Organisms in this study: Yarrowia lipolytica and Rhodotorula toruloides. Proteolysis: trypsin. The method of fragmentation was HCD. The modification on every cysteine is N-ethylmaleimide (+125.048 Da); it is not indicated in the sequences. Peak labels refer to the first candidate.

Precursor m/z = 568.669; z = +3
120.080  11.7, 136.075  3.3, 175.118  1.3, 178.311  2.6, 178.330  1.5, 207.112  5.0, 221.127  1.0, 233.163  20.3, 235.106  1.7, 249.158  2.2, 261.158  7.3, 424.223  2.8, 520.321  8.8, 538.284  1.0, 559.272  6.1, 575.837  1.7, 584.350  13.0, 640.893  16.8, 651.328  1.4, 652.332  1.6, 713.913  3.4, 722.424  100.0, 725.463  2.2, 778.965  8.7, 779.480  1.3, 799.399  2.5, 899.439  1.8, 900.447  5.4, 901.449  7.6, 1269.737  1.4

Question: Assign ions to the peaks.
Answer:
- y1, 175.118
- y6, 725.463
- y9²⁺, 520.321
- y10²⁺, 584.350
- y11²⁺, 640.893
- y12²⁺, 722.424
- y13²⁺, 778.965
- b2, 261.158
- b3, 424.223
- y10-NH3²⁺, 575.837
- y12-NH3²⁺, 713.913
- a2, 233.163
- imm F, 120.080
- imm Y, 136.075

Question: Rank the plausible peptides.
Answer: FIYLQGTRPLLLNR - 0.99

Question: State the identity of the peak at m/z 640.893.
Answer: The annotation at m/z 640.893 is y11²⁺, which stands for the last 11 residues (LQGTRPLLLNR), charge 2+.

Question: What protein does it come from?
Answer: gluconokinase (RHTO0S_04e00210g, A0A061AUM4, Rhodotorula toruloides), residues 177 to 190 (other genes whose proteins hold it: 1).

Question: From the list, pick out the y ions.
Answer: y1, y6, y9, y10, y11, y12 and y13.

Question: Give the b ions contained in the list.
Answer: b2 and b3.